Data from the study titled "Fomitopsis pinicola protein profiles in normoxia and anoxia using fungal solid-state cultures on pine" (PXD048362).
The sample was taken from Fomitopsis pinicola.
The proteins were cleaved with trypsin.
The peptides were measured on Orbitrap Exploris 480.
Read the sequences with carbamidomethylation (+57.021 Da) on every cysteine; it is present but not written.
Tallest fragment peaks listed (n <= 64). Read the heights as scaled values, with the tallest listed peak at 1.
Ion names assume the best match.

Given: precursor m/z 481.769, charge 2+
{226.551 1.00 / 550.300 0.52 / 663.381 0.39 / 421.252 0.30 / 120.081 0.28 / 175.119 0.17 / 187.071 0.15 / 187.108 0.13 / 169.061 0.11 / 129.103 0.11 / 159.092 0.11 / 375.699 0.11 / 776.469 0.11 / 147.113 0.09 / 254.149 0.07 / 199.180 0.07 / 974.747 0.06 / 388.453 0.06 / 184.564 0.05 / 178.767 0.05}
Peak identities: 175.119 y1, 421.252 y3, 550.300 y4, 663.381 y5, 776.469 y6, 187.071 b2, 169.061 b2-H2O, 120.081 Imm-F
Candidate peptides:
- EGLLEFVR: 99%
Modified residues: none
Calculated mass: 961.5233 Da
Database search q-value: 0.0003
From protein: TauD/TfdA-like domain-containing protein (FOMPIDRAFT_1059637, S8FU14)
Protein positions: 386-393
Precursor neutral mass: 961.523 Da
Residues the ladder does not order: E1-G2, F6-V7